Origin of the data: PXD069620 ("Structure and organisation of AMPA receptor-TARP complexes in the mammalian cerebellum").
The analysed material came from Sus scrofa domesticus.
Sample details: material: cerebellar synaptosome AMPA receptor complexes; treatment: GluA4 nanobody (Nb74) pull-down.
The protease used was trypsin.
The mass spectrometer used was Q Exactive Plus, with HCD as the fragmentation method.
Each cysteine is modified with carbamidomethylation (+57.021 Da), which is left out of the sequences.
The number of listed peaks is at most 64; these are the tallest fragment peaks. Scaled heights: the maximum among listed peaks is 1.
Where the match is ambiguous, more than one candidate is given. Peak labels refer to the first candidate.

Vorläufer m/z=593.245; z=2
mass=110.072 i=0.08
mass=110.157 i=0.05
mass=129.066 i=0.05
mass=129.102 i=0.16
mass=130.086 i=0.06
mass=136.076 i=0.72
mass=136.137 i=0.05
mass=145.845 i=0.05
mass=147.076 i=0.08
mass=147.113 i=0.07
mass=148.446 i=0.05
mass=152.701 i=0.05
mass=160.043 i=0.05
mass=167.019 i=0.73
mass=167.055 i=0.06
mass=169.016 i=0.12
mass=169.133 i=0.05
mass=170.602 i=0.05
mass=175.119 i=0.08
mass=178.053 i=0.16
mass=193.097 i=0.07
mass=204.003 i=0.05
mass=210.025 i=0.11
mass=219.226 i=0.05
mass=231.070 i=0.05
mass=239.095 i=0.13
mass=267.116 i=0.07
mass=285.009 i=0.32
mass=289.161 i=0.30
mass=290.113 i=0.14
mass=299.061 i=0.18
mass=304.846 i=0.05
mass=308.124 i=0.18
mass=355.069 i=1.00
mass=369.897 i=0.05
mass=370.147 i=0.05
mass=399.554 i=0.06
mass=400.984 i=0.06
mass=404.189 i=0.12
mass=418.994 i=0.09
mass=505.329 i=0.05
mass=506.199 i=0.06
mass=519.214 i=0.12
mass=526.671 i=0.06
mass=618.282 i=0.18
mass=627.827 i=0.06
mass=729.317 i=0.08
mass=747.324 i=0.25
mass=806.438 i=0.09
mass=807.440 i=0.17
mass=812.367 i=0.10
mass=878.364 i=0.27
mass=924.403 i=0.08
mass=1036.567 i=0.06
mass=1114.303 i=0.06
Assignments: {"y1 +R": 175.119, "y2 +N": 289.161, "y3 +D": 404.189, "y4 +D": 519.214, "y5 +V": 618.282, "y6 +E": 747.324, "y7 +M": 878.364, "b3 +GSY": 308.124, "y6-H2O": 729.317, "b3-H2O": 290.113, "Y immonium": 136.076}
Best candidate: GSYMEVDDNR
Est. probability: 0.99
Other contenders: nothing close
Modified residues: none; Elemental formula: C47H72N14O20S; Protein's organism: Sus scrofa